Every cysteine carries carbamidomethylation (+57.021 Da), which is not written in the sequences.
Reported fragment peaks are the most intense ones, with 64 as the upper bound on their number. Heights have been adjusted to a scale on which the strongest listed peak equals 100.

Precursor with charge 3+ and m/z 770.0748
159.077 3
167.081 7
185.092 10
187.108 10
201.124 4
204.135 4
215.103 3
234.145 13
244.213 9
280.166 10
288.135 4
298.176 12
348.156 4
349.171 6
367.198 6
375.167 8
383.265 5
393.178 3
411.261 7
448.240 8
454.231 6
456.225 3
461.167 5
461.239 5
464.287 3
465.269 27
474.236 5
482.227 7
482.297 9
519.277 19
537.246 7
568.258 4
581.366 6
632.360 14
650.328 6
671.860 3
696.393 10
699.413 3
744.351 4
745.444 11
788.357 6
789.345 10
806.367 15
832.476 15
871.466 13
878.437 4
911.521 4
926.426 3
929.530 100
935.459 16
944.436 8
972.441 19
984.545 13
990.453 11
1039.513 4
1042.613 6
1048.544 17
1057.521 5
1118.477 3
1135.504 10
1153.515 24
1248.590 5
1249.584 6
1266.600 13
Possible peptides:
1. IGYAGNTEPSYLIPSLIAVDSK - 99%
Elemental formula: C105H166N24O34; Precursor error: +1.2 ppm; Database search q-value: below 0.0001; Taxon: Entamoeba histolytica; Measured neutral mass: 2307.203 Da
Fragment ions: 167.081 int PS-H2O; 185.092 int PS; 187.108 int VD-CO; 201.124 int SL; 215.103 int VD; 234.145 y2; 280.166 int IPS-H2O; 298.176 int IPS; 348.156 int PSY; 349.171 y3; 411.261 int LIPS; 448.240 y4; 461.239 int PSYL; 465.269 y9^2; 482.297 int PSLIA; 519.277 y5; 581.366 int PSLIAV; 632.360 y6; 745.444 y7; 788.357 b8-H2O; 789.345 b8-NH3; 806.367 b8; 832.476 y8; 911.521 y9-H2O; 929.530 y9; 972.441 b10-H2O; 990.453 b10; 1042.613 y10; 1135.504 b11-H2O; 1153.515 b11; 1248.590 b12-H2O; 1249.584 b12-NH3; 1266.600 b12

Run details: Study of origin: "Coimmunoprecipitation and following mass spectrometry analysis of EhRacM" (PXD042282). This one is from Entamoeba histolytica HM-1:IMSS. The sample: strain: HM-1:IMSS; material: trophozoites; genotype: HA-EhRacM overexpression; treatment: DSP crosslinking; medium: BIS medium; extract: anti-HA co-immunoprecipitation eluate. Proteolysis was carried out with trypsin. MS/MS acquired on Orbitrap Fusion Lumos.